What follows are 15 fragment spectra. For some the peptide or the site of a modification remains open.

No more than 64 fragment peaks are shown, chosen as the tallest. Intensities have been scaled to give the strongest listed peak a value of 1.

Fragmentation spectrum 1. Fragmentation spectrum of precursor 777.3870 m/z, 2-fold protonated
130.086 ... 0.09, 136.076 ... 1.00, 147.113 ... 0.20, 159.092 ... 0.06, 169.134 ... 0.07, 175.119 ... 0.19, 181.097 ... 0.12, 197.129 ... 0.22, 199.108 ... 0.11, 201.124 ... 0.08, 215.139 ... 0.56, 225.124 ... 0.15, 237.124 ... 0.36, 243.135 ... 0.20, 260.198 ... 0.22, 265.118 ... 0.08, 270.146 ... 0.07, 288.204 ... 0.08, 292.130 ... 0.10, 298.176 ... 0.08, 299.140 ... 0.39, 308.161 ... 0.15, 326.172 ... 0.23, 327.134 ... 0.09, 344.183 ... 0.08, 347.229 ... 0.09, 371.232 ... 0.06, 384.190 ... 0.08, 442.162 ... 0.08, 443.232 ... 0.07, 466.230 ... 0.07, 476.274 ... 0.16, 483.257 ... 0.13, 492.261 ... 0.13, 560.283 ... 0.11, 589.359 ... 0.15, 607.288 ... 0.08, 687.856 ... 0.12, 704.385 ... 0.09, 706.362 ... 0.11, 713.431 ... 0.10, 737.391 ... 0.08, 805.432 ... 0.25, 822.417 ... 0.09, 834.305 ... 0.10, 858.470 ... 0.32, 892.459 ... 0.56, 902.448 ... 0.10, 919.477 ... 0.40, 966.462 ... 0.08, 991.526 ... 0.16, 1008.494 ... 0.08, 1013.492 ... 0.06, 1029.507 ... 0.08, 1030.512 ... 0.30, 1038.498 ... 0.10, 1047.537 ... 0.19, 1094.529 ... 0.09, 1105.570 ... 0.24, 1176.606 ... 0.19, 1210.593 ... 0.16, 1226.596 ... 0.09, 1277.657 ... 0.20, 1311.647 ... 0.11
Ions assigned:
130.09	y1-NH3
136.08	imm. Y
147.11	y1
201.12	internal LS
215.14	a2
225.12	b2-H2O
237.12	internal TY-CO
243.14	b2
260.20	y2
265.12	internal TY
292.13	internal YQ
326.17	b3-H2O
344.18	b3
371.23	y3-H2O
476.27	y4
589.36	y5
704.39	y6
805.43	y7
902.45	y8-NH3
919.48	y8
1030.51	y9-NH3
1047.54	y9
1210.59	y10
1311.65	y11
First choice: ELTYQNTDLSEIK
Confidence: 99%
Intensity explained: 50%
From protein: Leucine-rich repeat flightless-interacting protein 1 (LRRFIP1, Q32MZ4)
Location: 594-606
Organism: Homo sapiens
Residues whose order the peaks leave open: E1-L2, S10-E11

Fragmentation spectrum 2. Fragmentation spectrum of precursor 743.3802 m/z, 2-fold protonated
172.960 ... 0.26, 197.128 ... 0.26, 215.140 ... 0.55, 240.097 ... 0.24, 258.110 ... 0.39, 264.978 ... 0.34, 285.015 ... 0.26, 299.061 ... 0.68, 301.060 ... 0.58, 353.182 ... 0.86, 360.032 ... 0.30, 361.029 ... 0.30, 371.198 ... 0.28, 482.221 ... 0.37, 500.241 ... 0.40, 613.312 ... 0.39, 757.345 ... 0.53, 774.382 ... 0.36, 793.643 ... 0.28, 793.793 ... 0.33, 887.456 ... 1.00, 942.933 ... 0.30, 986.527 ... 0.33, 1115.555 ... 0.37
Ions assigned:
215.14	a2
240.10	internal QE-H2O
258.11	internal QE
353.18	b3-H2O
371.20	b3
482.22	b4-H2O
500.24	b4
613.31	y10-H2O 2+
757.35	y6-NH3
774.38	y6
887.46	y7
986.53	y8
1115.56	y9
First choice: ELQEVIQQQNEK
Confidence: 90%
Intensity explained: 61%
From protein: Sperm-associated antigen 5 (SPAG5, Q96R06)
Location: 1043-1054
Organism: Homo sapiens
Residues whose order the peaks leave open: E1-Q3, Q7-K12

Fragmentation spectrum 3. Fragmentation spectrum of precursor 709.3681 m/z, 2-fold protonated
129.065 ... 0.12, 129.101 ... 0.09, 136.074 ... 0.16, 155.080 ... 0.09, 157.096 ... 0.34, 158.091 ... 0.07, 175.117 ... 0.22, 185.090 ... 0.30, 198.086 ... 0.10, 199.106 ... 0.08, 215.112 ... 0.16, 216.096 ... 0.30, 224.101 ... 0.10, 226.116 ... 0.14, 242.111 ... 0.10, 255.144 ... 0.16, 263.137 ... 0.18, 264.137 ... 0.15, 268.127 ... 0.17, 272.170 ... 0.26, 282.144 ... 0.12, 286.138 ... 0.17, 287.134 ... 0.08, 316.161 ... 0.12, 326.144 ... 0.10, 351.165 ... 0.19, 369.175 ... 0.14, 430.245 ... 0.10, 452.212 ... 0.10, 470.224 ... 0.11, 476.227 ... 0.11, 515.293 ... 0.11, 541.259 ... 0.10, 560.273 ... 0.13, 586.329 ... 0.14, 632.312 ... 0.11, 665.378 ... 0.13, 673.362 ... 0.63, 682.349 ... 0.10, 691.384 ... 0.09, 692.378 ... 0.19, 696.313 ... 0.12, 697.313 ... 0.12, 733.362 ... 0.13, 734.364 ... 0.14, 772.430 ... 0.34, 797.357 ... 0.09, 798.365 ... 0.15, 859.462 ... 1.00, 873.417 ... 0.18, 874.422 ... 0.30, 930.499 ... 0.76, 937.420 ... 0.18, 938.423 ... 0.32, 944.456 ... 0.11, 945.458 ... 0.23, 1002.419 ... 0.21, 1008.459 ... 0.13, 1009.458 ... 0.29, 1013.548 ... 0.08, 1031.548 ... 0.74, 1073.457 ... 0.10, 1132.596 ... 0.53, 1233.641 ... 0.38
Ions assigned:
157.10	a2
158.09	y1-NH3
175.12	y1
185.09	b2
199.11	internal PT
255.14	y2-NH3
268.13	b3-H2O
272.17	y2
286.14	b3
369.18	b4-H2O
470.22	b5-H2O
515.29	y5
541.26	b6-H2O
586.33	y6
673.36	y7
772.43	y8
859.46	y9
930.50	y10
1031.55	y11
1132.60	y12
1233.64	y13
First choice: SPTTTASVSATAAPR
Confidence: 99%
Intensity explained: 52%
From protein: ETS-related transcription factor Elf-2 (ELF2, Q15723)
Location: 372-386
Organism: Homo sapiens
Residues whose order the peaks leave open: S1-P2, T11-A13

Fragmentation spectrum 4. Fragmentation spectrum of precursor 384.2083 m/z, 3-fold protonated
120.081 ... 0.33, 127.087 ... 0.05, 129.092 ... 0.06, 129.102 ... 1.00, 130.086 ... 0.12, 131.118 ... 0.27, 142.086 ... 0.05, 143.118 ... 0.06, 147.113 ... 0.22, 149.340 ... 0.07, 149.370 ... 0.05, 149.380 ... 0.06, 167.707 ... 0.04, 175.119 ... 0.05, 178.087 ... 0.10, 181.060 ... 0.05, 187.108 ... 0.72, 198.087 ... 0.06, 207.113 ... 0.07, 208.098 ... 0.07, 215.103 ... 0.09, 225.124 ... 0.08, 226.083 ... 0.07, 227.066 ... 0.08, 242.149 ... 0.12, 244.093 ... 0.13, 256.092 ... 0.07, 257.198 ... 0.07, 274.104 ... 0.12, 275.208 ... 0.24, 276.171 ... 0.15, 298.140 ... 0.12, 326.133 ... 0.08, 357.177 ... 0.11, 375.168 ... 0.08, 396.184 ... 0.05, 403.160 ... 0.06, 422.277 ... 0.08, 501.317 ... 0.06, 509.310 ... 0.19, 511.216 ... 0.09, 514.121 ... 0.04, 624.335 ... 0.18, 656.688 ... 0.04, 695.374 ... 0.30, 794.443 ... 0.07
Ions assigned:
120.08	imm. F
129.10	y1-H2O
130.09	y1-NH3
147.11	y1
225.12	b2-NH3
242.15	b2
256.09	internal ADS-H2O
257.20	y2-H2O
274.10	internal ADS
275.21	y2
357.18	b3
422.28	y3
509.31	y4
624.34	y5
695.37	y6
794.44	y7
First choice: LQDVADSFKK
Confidence: 99%
Intensity explained: 53%
Residues whose order the peaks leave open: L1-Q2

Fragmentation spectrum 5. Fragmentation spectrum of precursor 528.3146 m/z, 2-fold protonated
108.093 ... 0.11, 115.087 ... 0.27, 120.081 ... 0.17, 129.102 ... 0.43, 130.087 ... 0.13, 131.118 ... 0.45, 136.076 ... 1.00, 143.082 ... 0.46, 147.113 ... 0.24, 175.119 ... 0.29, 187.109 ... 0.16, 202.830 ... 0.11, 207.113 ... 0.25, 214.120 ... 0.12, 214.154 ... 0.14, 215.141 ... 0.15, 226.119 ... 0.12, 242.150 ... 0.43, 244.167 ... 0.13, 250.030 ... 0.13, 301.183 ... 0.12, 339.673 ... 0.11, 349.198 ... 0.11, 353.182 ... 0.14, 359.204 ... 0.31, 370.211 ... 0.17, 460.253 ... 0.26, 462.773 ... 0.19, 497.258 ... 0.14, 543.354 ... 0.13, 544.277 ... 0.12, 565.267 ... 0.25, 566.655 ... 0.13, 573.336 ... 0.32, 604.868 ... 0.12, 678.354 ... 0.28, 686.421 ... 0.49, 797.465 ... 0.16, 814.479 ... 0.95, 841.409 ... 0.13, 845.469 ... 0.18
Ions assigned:
175.12	y1
214.15	a2
242.15	b2
353.18	b3-NH3
359.20	y3
370.21	b3
460.25	y4
573.34	y5
686.42	y6
814.48	y7
First choice: LQQLLTPSR
Confidence: 99%
Intensity explained: 35%
From protein: DENN domain-containing protein 4B (DENND4B, O75064)
Location: 1061-1069
Organism: Homo sapiens
Residues whose order the peaks leave open: L1-Q2, P7-S8

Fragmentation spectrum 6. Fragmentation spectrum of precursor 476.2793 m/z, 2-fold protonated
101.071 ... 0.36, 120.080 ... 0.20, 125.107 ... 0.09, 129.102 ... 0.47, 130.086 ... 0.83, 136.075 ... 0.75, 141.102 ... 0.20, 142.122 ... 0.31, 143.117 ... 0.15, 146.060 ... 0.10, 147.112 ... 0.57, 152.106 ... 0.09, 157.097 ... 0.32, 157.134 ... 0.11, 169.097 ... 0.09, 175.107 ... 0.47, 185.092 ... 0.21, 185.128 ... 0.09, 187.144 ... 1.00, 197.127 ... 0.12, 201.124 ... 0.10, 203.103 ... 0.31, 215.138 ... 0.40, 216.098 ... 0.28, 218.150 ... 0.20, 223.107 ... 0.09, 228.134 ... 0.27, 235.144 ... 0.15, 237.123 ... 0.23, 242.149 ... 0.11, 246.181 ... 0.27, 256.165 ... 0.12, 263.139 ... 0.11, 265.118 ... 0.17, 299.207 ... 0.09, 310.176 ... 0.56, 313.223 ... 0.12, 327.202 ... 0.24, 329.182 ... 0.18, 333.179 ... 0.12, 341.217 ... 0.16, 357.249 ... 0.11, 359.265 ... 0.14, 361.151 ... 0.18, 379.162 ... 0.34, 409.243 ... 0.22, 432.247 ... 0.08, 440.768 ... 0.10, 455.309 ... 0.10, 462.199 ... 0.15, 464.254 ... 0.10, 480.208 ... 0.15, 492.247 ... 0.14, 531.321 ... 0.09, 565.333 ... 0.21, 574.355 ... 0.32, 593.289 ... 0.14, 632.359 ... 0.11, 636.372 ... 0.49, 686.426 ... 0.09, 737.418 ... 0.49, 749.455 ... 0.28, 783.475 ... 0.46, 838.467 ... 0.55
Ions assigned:
101.07	imm. Q
129.10	y1-H2O
130.09	y1-NH3
136.08	imm. Y
147.11	y1
187.14	a2
197.13	b2-H2O
215.14	b2
246.18	y2
329.18	internal SQI
341.22	internal QIV
359.27	y3
361.15	internal YSQ-H2O
379.16	internal YSQ
480.21	internal TYSQ
492.25	internal YSQI
574.36	y5
593.29	b5
737.42	y6
838.47	y7
First choice: ITYSQIVK
Confidence: 99%
Intensity explained: 48%
From protein: Rab proteins geranylgeranyltransferase component A 2 (CHML, P26374)
Location: 217-224
Organism: Homo sapiens
Residues whose order the peaks leave open: S4-Q5

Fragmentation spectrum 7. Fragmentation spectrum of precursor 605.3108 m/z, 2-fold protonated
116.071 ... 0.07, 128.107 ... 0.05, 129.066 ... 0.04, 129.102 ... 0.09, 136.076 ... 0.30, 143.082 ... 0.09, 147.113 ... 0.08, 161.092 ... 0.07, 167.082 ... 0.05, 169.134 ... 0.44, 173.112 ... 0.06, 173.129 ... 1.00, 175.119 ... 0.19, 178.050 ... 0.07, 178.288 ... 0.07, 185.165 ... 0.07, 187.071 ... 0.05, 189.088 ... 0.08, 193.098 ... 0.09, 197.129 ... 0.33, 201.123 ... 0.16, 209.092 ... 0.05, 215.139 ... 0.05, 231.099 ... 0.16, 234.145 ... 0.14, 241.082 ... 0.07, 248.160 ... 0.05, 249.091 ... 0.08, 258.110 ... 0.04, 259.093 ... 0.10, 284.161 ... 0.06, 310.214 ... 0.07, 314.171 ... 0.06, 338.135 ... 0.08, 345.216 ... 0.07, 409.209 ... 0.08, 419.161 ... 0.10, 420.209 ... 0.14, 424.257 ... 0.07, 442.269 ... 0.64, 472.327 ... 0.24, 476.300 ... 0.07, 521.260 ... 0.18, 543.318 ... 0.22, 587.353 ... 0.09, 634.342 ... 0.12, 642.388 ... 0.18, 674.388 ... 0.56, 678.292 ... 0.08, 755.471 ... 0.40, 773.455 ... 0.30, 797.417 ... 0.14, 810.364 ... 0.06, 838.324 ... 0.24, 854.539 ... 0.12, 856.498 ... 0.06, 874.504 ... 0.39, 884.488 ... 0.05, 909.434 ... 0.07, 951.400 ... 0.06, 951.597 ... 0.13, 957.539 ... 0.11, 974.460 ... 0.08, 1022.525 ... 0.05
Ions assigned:
161.09	a2
175.12	y1
189.09	b2
419.16	b4-H2O
472.33	y4
587.35	y5
674.39	y6
773.46	y7
856.50	y8-H2O
874.50	y8
957.54	y9-CH4SO
First choice: STM[Oxidation]TVSDAILR
Confidence: 99%
Intensity explained: 23%
From protein: Sorting nexin-11 (SNX11, Q9Y5W9)
Location: 143-153
Organism: Homo sapiens
Residues whose order the peaks leave open: S1-T2, A8-L10

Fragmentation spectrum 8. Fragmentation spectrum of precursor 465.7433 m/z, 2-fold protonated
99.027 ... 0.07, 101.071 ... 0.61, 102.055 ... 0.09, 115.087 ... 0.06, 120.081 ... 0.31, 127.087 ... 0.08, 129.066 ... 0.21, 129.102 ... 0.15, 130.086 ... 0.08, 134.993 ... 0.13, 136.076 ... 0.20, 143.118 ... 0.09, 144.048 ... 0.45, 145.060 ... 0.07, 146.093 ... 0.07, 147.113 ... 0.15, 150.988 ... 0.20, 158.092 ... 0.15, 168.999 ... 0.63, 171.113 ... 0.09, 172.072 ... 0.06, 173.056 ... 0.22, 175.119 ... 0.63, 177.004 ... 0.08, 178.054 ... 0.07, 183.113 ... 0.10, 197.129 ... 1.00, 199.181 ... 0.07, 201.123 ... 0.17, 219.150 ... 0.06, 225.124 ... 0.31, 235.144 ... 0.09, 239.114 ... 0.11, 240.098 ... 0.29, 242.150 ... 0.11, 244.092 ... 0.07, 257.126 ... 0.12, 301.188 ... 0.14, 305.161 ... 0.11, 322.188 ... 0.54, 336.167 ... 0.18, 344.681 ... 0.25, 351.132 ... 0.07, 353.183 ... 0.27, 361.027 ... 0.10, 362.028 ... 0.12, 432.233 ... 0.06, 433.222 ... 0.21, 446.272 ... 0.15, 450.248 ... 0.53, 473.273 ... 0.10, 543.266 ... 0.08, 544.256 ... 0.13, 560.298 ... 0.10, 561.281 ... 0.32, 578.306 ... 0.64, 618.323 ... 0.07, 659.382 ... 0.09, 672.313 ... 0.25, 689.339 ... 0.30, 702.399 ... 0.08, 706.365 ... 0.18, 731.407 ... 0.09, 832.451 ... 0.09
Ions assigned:
101.07	imm. Q
120.08	imm. F
158.09	y1-NH3
175.12	y1
197.13	a2
225.12	b2
242.15	internal LQ
257.13	internal QQ
305.16	y2-NH3
322.19	y2
353.18	b3
432.23	y3-H2O
433.22	y3-NH3
450.25	y3
560.30	y4-H2O
561.28	y4-NH3
578.31	y4
689.34	y5-NH3
706.37	y5
First choice: [Gln->pyro-Glu]-QLQQQFR
Confidence: 99%
Intensity explained: 51%
From protein: DNA repair protein RAD52 homolog (RAD52, P43351)
Location: 263-269
Organism: Homo sapiens
Residues whose order the peaks leave open: Q1-L2

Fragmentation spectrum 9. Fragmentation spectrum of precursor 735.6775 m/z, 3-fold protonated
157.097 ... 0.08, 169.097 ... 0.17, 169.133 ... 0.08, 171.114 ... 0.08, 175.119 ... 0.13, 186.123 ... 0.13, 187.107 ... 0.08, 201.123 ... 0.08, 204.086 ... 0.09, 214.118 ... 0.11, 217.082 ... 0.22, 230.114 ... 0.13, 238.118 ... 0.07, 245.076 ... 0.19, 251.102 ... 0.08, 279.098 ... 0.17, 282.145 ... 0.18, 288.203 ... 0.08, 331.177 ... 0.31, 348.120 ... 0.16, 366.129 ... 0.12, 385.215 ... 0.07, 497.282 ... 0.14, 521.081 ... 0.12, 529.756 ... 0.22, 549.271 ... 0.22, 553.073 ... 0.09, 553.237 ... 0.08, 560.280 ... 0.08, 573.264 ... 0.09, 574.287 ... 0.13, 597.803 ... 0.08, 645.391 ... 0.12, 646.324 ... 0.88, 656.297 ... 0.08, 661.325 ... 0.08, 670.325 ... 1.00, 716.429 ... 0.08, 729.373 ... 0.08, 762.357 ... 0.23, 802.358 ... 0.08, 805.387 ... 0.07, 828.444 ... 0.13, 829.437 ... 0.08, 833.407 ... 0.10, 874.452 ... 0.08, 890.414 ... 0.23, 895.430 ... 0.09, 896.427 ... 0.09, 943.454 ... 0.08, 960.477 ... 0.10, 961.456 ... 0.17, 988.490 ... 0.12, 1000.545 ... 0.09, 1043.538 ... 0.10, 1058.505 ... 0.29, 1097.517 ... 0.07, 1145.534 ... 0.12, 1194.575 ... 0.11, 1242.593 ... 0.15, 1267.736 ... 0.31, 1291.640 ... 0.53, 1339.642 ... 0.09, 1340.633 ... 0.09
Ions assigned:
175.12	y1
217.08	a2
230.11	internal AAS
245.08	b2
288.20	y2
549.27	y10 2+
597.80	y11 2+
646.32	y12 2+
943.45	y9-NH3
960.48	y9
1194.58	y11
1291.64	y12
First choice: DESGGGGGPTVPPHQEAASGELR
Confidence: 90%
Intensity explained: 27%
From protein: 7SK snRNA methylphosphate capping enzyme (MEPCE, Q7L2J0)
Location: 22-44
Organism: Homo sapiens
Residues whose order the peaks leave open: D1-E2, S3-V11, Q15-E21

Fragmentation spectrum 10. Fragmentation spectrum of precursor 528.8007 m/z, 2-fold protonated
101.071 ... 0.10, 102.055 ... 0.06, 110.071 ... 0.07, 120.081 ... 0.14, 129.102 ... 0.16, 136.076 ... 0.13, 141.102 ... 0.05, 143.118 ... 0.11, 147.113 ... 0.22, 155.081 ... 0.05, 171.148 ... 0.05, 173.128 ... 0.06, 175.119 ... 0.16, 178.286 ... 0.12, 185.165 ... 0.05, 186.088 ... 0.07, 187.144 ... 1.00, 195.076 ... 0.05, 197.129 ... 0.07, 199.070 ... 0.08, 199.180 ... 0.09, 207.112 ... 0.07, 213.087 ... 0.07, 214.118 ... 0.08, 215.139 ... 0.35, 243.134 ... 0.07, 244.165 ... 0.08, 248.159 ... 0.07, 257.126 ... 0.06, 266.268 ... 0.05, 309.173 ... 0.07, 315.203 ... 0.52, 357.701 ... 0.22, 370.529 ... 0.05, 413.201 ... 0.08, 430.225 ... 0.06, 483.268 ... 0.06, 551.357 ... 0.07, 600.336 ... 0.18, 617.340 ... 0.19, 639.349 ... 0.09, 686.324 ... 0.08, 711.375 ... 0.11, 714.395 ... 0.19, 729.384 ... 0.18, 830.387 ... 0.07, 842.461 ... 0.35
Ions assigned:
102.06	imm. E
129.10	y1-H2O
147.11	y1
187.14	a2
197.13	b2-H2O
213.09	internal DP
215.14	b2
243.13	internal LE
315.20	y3
413.20	y4-NH3
430.23	y4
600.34	y6
711.38	y7-H2O
729.38	y7
842.46	y8
First choice: TILEGIDPAK
Confidence: 99%
Intensity explained: 55%
Residues whose order the peaks leave open: T1-I2, G5-I6, P8-A9

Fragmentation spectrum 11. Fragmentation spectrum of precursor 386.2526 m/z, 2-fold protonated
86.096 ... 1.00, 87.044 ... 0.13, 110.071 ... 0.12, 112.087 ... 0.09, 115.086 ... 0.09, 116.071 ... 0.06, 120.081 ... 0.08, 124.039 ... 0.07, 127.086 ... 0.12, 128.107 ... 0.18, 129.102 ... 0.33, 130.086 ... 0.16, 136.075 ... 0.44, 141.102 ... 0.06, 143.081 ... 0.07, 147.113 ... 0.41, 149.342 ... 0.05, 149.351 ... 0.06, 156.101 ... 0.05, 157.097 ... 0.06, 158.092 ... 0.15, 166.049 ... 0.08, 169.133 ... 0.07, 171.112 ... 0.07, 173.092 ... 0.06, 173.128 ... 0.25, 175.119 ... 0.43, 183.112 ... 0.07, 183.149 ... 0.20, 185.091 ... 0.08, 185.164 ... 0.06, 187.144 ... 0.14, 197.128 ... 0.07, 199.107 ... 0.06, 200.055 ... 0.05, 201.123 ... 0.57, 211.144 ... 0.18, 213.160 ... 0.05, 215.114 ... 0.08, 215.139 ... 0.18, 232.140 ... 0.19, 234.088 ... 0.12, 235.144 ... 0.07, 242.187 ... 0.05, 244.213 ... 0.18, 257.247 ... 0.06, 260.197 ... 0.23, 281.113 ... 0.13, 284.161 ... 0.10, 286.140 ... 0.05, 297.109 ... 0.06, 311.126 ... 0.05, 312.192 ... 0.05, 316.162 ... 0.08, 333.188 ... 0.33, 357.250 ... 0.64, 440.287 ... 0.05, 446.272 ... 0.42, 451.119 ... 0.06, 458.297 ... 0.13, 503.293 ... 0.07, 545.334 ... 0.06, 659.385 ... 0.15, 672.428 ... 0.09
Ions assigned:
86.10	imm. L/I
129.10	y1-H2O
130.09	y1-NH3
147.11	y1
173.13	a2
183.11	b2-H2O
201.12	b2
242.19	y2-H2O
260.20	y2
312.19	internal LTP
357.25	y3
440.29	y4-H2O
458.30	y4
672.43	y6
First choice: VTLTPLK
Confidence: 80%
Next best: VTLPTIK 15%

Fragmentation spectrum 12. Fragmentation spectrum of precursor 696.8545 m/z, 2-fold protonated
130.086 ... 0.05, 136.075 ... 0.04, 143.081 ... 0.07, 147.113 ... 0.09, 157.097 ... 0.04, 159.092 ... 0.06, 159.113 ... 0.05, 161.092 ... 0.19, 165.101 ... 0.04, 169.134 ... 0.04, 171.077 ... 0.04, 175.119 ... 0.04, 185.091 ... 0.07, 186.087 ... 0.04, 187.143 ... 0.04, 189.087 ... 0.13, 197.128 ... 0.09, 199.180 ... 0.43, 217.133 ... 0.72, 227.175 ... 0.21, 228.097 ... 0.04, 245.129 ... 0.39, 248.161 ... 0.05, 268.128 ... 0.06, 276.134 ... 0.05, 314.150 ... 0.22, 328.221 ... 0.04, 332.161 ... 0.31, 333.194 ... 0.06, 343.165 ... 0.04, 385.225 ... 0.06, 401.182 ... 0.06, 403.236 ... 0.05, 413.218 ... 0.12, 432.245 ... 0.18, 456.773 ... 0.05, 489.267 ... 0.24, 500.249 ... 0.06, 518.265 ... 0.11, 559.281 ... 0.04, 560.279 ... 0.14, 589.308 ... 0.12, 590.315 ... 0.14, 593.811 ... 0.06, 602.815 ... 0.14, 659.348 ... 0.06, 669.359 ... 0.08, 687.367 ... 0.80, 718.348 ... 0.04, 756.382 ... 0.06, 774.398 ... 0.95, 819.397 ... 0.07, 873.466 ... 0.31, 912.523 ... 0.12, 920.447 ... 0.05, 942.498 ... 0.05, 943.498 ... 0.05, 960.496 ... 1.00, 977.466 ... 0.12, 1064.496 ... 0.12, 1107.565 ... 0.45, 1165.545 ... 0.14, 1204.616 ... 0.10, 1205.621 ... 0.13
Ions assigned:
130.09	y1-NH3
147.11	y1
157.10	internal SP-CO
161.09	a2
171.08	b2-H2O
185.09	internal SP
189.09	b2
217.13	internal PF-CO
245.13	internal PF
248.16	y2
268.13	b3-H2O
314.15	internal SPF-H2O
332.16	internal SPF
432.25	y4
489.27	y5
590.32	y6
593.81	y12-H2O 2+
602.82	y12 2+
669.36	y7-H2O
687.37	y7
756.38	y8-H2O
774.40	y8
873.47	y9
960.50	y10
1107.57	y11
1204.62	y12
1205.62	y12 isotope
First choice: TSPFSVSPTGPSTK
Confidence: 99%
Intensity explained: 70%
From protein: POU domain, class 2, transcription factor 2 (POU2F2, P09086)
Location: 49-62
Organism: Homo sapiens
Residues whose order the peaks leave open: T1-S2, P11-S12

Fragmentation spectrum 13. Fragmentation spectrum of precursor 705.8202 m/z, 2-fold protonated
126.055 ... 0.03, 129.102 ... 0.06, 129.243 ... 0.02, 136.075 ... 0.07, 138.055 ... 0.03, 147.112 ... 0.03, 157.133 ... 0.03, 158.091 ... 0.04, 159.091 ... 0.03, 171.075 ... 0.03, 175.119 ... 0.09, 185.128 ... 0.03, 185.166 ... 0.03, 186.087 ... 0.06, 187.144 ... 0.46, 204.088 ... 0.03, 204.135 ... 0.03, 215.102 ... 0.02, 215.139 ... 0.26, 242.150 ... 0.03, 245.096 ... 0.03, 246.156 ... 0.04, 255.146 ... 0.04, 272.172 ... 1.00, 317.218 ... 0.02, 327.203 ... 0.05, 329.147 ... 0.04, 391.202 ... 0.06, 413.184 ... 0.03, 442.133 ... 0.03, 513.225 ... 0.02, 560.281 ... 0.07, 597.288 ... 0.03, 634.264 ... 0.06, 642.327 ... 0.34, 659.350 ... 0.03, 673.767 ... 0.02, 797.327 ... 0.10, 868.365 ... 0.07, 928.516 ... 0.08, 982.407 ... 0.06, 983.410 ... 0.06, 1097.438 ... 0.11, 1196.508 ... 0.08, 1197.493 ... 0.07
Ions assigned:
136.08	imm. Y
158.09	y1-NH3
175.12	y1
186.09	internal NA
187.14	a2
215.10	internal VD
215.14	b2
255.15	y2-NH3
272.17	y2
329.15	internal VDN
597.29	b6-NH3
634.26	y5
797.33	y6
868.37	y7
982.41	y8
983.41	y8 isotope
1097.44	y9
1196.51	y10
First choice: TLVDNAYSC[Carbamidomethyl]DPR
Confidence: 99%
Intensity explained: 67%
From protein: DnaJ homolog subfamily C member 2 (DNAJC2, Q99543)
Location: 268-279
Organism: Homo sapiens
Residues whose order the peaks leave open: T1-L2, S8-D10

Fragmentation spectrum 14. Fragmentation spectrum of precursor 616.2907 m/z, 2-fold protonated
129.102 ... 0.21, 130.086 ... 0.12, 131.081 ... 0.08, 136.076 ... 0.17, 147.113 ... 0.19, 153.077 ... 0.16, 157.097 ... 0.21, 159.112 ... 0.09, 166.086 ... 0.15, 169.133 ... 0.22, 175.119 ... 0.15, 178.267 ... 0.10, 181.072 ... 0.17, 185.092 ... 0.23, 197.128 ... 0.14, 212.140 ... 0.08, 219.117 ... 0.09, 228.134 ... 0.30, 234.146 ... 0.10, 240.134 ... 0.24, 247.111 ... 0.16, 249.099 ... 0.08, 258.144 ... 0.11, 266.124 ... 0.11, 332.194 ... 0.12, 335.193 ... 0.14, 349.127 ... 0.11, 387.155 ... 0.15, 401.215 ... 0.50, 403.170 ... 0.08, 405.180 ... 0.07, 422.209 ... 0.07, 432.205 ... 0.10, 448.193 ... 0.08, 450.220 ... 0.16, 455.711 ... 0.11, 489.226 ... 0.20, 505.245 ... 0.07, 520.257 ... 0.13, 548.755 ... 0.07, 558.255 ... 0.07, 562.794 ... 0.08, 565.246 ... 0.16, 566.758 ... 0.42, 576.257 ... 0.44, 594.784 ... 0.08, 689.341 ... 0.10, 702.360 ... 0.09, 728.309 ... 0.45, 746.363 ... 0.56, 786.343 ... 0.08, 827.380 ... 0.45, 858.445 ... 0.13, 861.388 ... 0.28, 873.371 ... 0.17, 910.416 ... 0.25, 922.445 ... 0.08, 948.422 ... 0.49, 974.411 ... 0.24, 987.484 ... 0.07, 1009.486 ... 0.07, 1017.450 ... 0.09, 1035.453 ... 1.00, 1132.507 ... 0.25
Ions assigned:
169.13	a2
175.12	y1
197.13	b2
240.13	internal GLS-H2O
258.14	internal GLS
432.21	y3
489.23	y4
566.76	y11 2+
576.26	y5
689.34	y6
746.36	y7
861.39	y8
948.42	y9
1017.45	y10-H2O
1035.45	y10
1132.51	y11
First choice: VPSSDGLSGPC[Carbamidomethyl]R
Confidence: 99%
Intensity explained: 40%
From protein: R3H and coiled-coil domain-containing protein 1 (R3HCC1, Q9Y3T6)
Location: 84-95
Organism: Homo sapiens
Residues whose order the peaks leave open: P10-C11

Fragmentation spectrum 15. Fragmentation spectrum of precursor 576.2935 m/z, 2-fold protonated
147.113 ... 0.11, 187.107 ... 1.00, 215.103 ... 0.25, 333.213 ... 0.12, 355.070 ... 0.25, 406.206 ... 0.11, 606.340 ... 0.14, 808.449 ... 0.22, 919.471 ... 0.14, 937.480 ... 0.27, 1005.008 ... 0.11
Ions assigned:
147.11	y1
187.11	a2
215.10	b2
333.21	y3
606.34	y6
808.45	y8
919.47	y9-H2O
937.48	y9
First choice: DVETTSSVSVK
Confidence: 99%
Intensity explained: 83%
From protein: BRCA1-A complex subunit RAP80 (UIMC1, Q96RL1)
Location: 21-31
Organism: Homo sapiens
Residues whose order the peaks leave open: D1-V2, S6-V8, S9-V10

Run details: organism=Homo sapiens. Recorded for this sample: strain: OSU-CLL; material: cells; treatment: alkyne-tagged analog 19; time: 2 h; extract: click-chemistry biotin azide streptavidin pull-down, tryptic digest. Enzyme used for proteolysis: trypsin. Fragmentation: HCD; instrument: Orbitrap Fusion Lumos.